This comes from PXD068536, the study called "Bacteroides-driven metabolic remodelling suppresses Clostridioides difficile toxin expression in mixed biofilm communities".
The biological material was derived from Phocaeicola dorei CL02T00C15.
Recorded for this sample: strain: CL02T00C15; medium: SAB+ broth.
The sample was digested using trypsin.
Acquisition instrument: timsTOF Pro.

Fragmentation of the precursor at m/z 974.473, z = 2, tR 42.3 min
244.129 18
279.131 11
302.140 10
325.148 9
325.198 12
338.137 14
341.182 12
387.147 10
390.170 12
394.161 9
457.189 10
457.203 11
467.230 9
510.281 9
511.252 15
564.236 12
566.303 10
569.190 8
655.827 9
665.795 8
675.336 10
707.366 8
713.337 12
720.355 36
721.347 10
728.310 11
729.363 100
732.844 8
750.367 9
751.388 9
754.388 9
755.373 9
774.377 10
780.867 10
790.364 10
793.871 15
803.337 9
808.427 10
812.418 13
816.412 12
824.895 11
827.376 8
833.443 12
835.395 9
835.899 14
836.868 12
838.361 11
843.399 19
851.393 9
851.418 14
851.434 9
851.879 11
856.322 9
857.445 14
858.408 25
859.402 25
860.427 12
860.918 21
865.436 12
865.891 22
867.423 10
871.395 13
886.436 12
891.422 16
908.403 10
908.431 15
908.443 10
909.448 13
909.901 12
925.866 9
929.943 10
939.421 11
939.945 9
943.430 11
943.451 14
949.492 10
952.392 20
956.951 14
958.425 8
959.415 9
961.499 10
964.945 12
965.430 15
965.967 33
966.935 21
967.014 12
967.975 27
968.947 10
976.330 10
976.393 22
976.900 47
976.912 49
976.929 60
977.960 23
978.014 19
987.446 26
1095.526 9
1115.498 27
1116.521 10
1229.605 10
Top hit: IDYNTLLQEEPGNNTAR
Reliability: 0.90
Other contenders: none close
Modified residues: none
Elemental formula: C82H130N24O31
Share of listed intensity explained: 20%
Backbone bonds with an ion: 6 of 16
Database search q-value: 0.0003
Annotated peaks:
b6+	720.355
y7+	729.363
b7-NH3+	816.412
b7+	833.443
y15-H2O++	851.418
y8+	858.408
y15++	860.427
b8+	961.499
p-NH3++	965.967
y9+	987.446
y10+	1115.498